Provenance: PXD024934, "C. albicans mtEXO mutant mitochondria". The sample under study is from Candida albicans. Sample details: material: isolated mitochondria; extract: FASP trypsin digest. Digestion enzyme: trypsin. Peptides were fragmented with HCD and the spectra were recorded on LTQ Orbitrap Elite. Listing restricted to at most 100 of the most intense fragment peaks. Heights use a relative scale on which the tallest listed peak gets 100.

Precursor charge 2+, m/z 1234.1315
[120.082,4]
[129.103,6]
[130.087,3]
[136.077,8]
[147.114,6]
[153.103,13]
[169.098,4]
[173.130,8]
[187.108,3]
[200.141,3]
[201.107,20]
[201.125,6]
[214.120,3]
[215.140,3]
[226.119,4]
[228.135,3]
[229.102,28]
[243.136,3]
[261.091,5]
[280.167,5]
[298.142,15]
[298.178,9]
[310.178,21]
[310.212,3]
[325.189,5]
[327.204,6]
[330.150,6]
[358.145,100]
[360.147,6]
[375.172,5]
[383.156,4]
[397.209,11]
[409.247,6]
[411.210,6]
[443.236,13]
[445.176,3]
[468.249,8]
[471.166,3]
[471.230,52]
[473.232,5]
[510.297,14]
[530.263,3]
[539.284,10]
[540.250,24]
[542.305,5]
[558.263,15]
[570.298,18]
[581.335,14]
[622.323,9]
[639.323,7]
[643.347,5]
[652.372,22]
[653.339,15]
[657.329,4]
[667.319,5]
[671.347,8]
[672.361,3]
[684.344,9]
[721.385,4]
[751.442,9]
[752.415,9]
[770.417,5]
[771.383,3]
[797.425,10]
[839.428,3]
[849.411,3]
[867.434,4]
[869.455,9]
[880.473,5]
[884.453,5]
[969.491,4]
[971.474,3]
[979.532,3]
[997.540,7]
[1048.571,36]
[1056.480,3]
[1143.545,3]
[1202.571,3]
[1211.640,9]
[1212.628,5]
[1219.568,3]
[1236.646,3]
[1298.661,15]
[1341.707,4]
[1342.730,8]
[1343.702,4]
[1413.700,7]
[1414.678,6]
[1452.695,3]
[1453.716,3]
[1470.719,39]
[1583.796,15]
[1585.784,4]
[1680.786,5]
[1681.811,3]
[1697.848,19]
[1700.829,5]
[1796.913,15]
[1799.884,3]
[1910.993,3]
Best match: SLPMEIVNLGDSYPAEVAATVYK [confident, 99%]
Modified residues: none | Monoisotopic mass: 2466.2352 Da | Matched intensity: 76% | Bonds covered: 19 of 22 | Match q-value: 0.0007 | From protein: Ferrochelatase (HEM15, Q59U72) | Protein positions: 226-248 | Peptide ends: one end was not made by the enzyme | Order not shown by the fragments: S1-L2, M4-E5, P14-A15
Identified fragments: 147.114 y1, 310.178 y2, 409.247 y3, 510.297 y4, 581.335 y5, 652.372 y6, 751.442 y7, 880.473 y8, 1048.571 y10, 1211.640 y11, 1298.661 y12, 1413.700 y13, 1470.719 y14, 1583.796 y15, 1697.848 y16, 1796.913 y17, 201.125 b2, 298.178 b3, 558.263 b5, 671.347 b6, 770.417 b7, 884.453 b8, 997.540 b9, 129.103 y1-H2O, 130.087 y1-NH3, 1452.695 y14-H2O, 280.167 b3-H2O, 411.210 b4-H2O, 540.250 b5-H2O, 653.339 b6-H2O, 752.415 b7-H2O, 867.434 b8-NH3, 979.532 b9-H2O, 173.130 a2, 643.347 a6, 169.098 int(PA), 200.141 int(NL-CO), 201.107 int(PM-CO), 214.120 int(VN), 215.140 int(EI-CO), 228.135 int(NL), 229.102 int(PM), 243.136 int(EI), 261.091 int(ME), 298.142 int(PAE), 327.204 int(IVN), 358.145 int(PME), 397.209 int(PAEV), 468.249 int(PAEVA), 471.230 int(LPME), 539.284 int(PAEVAA), 570.298 int(PMEIV), 684.344 int(PMEIVN), 136.077 imm. Y